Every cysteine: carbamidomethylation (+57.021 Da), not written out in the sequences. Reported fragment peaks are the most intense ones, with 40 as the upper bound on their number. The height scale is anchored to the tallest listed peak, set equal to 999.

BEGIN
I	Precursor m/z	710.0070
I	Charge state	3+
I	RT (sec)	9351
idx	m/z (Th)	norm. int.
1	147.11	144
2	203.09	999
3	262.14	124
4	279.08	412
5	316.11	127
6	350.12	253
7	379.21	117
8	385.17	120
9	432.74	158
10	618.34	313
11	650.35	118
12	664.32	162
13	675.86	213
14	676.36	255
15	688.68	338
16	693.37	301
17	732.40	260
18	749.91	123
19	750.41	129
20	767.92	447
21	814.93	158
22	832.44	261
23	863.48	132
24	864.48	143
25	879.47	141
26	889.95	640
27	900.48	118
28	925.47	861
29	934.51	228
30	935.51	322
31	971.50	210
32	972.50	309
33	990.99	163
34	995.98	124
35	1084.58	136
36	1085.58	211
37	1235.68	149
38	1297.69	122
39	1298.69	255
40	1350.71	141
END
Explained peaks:
203.09 MA internal
925.47 y17^2
889.95 y16^2
767.92 y14^2
279.08 b2
688.68 p-CH4SO^3
618.34 y11^2
832.44 y15^2
732.40 y13^2
676.36 y12^2+i
350.12 b3
675.86 y12^2
990.99 y18^2
1235.68 y11
147.11 y1
1350.71 y12
879.47 y7
316.11 ADE internal
262.14 y2
Interpretation: M[Oxidation]MADEALDSGLVSRVFQDK
Confidence in the match: likely
Lower-ranked matches: MM[Oxidation]ADEALDSGLVSRVFQDK (unlikely)
Same sequence; the site is what is uncertain.
Organism: Mus musculus
Precursor neutral mass: 2126.999 Da
Probably mixed in: HGLALSNLGAVSDVTVGGVIGSGTHNTGIK, charge 4, m/z 708.63; its peaks: b4 379.21, b7 693.37, b9 863.48, b10 934.51, y10 971.50, y11 1084.58, y14 1297.69

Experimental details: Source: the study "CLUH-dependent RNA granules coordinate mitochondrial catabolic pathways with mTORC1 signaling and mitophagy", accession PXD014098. Sample from Mus musculus. The study asks how the mRNA-binding protein CLUH organises mitochondrial metabolism in liver cells in response to nutrients. Label-free proteomics compared primary hepatocytes from liver-specific Cluh knockout mice and wild-type littermates, under basal glucose-rich medium and after 2 h of HBSS starvation. Recorded for this sample: material: primary hepatocytes; genotype: liver-specific Cluh knockout. The digestion used trypsin. Tandem mass spectra were obtained on Q Exactive by means of HCD fragmentation.